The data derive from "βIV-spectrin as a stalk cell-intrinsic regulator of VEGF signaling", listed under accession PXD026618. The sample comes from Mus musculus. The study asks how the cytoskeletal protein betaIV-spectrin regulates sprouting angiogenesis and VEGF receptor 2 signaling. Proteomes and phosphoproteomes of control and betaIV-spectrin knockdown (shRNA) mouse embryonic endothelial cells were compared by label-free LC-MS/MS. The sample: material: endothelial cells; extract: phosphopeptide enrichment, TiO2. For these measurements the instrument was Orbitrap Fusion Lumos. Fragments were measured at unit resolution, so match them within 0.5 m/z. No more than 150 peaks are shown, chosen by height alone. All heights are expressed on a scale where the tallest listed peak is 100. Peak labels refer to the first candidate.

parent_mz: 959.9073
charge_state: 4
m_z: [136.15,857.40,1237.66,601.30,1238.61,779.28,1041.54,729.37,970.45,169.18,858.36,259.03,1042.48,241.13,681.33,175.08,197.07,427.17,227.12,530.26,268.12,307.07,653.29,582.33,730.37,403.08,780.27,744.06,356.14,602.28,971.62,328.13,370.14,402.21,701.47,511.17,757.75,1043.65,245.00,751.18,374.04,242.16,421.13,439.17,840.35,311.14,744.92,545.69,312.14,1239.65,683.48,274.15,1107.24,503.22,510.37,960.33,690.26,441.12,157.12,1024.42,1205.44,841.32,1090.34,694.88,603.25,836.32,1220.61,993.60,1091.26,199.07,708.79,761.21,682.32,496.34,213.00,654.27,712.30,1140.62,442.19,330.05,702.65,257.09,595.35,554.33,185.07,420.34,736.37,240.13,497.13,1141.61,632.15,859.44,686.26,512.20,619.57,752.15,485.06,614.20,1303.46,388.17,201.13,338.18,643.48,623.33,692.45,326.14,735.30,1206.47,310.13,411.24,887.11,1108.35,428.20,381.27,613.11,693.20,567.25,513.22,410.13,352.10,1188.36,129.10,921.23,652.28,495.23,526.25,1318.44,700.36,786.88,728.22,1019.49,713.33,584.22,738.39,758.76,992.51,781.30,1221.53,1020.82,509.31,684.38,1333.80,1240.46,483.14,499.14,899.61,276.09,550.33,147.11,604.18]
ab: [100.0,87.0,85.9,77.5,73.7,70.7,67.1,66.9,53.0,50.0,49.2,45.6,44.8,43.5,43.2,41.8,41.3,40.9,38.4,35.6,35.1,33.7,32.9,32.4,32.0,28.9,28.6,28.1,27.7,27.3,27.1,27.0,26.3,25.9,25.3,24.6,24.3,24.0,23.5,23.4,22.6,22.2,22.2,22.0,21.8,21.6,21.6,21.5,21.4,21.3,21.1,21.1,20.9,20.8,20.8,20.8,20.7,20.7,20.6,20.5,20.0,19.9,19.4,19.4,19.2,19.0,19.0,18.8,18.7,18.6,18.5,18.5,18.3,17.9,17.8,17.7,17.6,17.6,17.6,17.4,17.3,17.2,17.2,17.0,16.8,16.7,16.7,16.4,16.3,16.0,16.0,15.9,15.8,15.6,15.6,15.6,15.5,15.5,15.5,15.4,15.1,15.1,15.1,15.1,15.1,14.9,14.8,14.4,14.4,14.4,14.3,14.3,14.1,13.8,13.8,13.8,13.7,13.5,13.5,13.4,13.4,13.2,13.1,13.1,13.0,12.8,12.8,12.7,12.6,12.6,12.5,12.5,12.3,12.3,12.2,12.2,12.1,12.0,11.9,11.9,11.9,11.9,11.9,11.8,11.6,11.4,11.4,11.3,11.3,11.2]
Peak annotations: 129.10 a1, 175.08 y1, 197.07 b2-NH3, 274.15 y2, 310.13 b3-H2O, 311.14 b3-NH3, 328.13 b3, 402.21 y3, 510.37 b10-H3PO4++, 511.17 b5-H3PO4, 530.26 y4, 545.69 b11-H3PO4++, 582.33 b6-H3PO4, 601.30 y5, 602.28 y5 isotope, 681.33 b7-H3PO4, 682.32 b7-H3PO4 isotope, 712.30 y6-NH3, 729.37 y6, 730.37 y6 isotope, 779.28 b7, 780.27 b7 isotope, 836.32 b8, 840.35 y7-NH3, 857.40 y7, 858.36 y7 isotope, 970.45 y8, 971.62 y8 isotope, 993.60 b18-H3PO4++, 1041.54 y9, 1140.62 y10, 1141.61 y10 isotope, 1188.36 b11, 1205.44 b12-H3PO4, 1206.47 b12-H3PO4 isotope, 1220.61 y11-NH3, 1221.53 y11-NH3 isotope, 1237.66 y11, 1238.61 y11 isotope, 1303.46 b12
Top candidate: RGNNS[+79.9663]AVGS[+79.9663]NADLT[+79.9663]IEEDEEEEPVALQQAQQVR (very strong, 99%)
PTMs: phosphorylation on S5, phosphorylation on S9 and phosphorylation on T14
Elemental formula: C146H241N46O69P3
Precursor mass error: +0.6 ppm
Intensity explained: 39%
Neutral mass: 3835.600 Da